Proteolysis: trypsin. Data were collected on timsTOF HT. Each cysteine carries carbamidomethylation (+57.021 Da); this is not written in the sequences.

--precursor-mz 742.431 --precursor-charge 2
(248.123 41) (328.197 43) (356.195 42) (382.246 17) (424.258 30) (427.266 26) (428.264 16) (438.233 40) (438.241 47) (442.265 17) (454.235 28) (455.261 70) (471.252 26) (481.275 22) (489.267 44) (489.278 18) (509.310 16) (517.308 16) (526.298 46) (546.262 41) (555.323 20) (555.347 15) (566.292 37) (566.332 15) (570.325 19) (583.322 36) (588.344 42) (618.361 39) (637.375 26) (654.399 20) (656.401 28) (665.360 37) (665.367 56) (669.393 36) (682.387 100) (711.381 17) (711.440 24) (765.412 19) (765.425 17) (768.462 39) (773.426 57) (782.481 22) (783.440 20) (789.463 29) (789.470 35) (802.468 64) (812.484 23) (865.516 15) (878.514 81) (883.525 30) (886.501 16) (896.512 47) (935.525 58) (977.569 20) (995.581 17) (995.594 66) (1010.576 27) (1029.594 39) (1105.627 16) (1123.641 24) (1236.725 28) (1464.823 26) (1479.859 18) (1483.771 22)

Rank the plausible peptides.
AGNLVAGVTIVQLTQ [confident, 99%]

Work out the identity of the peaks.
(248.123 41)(y2) (328.197 43)(a4) (356.195 42)(b4) (382.246 17)(?) (424.258 30)(?) (427.266 26)(a5) (428.264 16)(?) (438.233 40)(b5-NH3) (438.241 47)(?) (442.265 17)(internal TIVQ) (454.235 28)(?) (455.261 70)(b5) (471.252 26)(y4-H2O) (481.275 22)(?) (489.267 44)(y4) (489.278 18)(?) (509.310 16)(?) (517.308 16)(?) (526.298 46)(b6) (546.262 41)(?) (555.323 20)(a7) (555.347 15)(?) (566.292 37)(b7-NH3) (566.332 15)(?) (570.325 19)(y5-H2O) (583.322 36)(b7) (588.344 42)(y5) (618.361 39)(?) (637.375 26)(?) (654.399 20)(a8) (656.401 28)(?) (665.360 37)(b8-NH3) (665.367 56)(?) (669.393 36)(?) (682.387 100)(b8) (711.381 17)(?) (711.440 24)(?) (765.412 19)(?) (765.425 17)(b9-H2O) (768.462 39)(?) (773.426 57)(?) (782.481 22)(?) (783.440 20)(b9) (789.463 29)(?) (789.470 35)(?) (802.468 64)(y7) (812.484 23)(?) (865.516 15)(?) (878.514 81)(b10-H2O) (883.525 30)(y8-H2O) (886.501 16)(?) (896.512 47)(b10) (935.525 58)(?) (977.569 20)(b11-H2O) (995.581 17)(?) (995.594 66)(b11) (1010.576 27)(?) (1029.594 39)(y10) (1105.627 16)(b12-H2O) (1123.641 24)(b12) (1236.725 28)(b13) (1464.823 26)(?) (1479.859 18)(?) (1483.771 22)(?)